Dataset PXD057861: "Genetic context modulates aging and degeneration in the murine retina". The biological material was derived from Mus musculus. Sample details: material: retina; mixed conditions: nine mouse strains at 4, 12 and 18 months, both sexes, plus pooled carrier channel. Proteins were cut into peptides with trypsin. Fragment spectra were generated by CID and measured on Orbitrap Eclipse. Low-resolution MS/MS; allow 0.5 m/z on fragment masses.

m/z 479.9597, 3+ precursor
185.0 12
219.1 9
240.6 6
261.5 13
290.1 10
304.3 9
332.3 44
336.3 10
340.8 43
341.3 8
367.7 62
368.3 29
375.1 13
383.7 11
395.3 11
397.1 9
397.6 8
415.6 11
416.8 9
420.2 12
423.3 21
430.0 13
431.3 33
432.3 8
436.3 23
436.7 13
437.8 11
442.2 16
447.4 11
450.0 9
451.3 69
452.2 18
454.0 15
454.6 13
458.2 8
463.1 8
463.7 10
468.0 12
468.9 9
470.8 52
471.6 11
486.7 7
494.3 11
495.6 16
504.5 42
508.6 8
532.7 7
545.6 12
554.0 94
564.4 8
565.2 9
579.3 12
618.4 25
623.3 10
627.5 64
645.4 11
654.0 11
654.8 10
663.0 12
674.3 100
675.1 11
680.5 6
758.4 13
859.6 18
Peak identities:
332.3,b3
340.8,y4(2+)
397.6,y5(2+)
431.3,b4
432.3,b4 iso1
451.3,y1
452.2,y1 iso1
454.0,y6(2+)
494.3,b10(2+)
504.5,y7(2+)
554.0,y8(2+)
579.3,y3
627.5,y9(2+)
645.4,b6
663.0,y10(2+)
680.5,y4
758.4,b7
859.6,b8
Sequence: [Acetyl]-AAFVTLLTGAK[TMTpro] (99%)
Modifications: acetylation on the N-terminus and a TMTpro tag on K11
Molecular formula: C61[13C]7H113N13[15N]2O18
Monoisotopic mass: 1436.8564 Da
Share of listed intensity explained: 42%
Backbone bonds with an ion: 9 of 10
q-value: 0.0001
Taxon: Mus musculus
Neutral mass: 1436.857 Da